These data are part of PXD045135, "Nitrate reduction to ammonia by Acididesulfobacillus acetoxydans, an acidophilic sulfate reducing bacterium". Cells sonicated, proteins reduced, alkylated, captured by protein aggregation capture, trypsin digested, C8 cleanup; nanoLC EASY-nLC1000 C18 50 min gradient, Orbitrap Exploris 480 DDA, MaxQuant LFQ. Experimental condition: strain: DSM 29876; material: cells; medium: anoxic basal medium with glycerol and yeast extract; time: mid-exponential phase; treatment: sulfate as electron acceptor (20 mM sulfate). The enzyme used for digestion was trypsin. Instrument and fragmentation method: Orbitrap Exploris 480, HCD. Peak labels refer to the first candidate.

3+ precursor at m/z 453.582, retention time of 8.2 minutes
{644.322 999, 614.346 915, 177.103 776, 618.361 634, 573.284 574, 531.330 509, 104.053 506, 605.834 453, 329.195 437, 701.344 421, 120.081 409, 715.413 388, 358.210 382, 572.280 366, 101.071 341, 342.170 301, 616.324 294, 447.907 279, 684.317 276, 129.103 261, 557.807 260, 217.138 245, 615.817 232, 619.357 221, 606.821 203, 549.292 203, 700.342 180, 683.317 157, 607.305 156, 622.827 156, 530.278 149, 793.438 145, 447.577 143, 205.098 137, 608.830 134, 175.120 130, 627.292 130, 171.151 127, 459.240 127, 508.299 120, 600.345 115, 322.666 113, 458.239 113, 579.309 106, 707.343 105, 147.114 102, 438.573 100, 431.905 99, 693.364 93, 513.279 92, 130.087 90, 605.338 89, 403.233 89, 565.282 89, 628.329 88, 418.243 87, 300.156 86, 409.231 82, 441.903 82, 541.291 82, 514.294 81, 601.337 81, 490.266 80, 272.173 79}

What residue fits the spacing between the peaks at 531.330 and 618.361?
The gap equals 87.031 and corresponds to serine (S), which has a residue mass of 87.032.

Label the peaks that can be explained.
- 147.114: y1 +K
- 418.243: y3 +RD
- 531.330: y4 +L
- 618.361: y5 +S
- 715.413: y6 +P
- 358.210: y6^2
- 557.807: y9^2 +REN
- 614.346: y10^2 +L
- 530.278: b4
- 644.322: b5 +N
- 322.666: b5^2
- 606.821: b10^2
- 129.103: y1-H2O
- 130.087: y1-NH3
- 514.294: y4-NH3
- 600.345: y5-H2O
- 601.337: y5-NH3
- 605.338: y10-H2O^2
- 605.834: y10-NH3^2
- 627.292: b5-NH3
- 217.138: a2
- 616.324: a5
- 447.577: p-H2O^3
- 447.907: p-NH3^3
- 513.279: internal LREN
- 104.053: immonium M

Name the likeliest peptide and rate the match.
MLRENPSLRDK, very strong
Likely interfering peptide: GFQNEPGR, 2+, precursor 452.72. Ions: y1 175.120, b2 205.098, y3 329.195, y4 458.239, y5 572.280, y6 700.342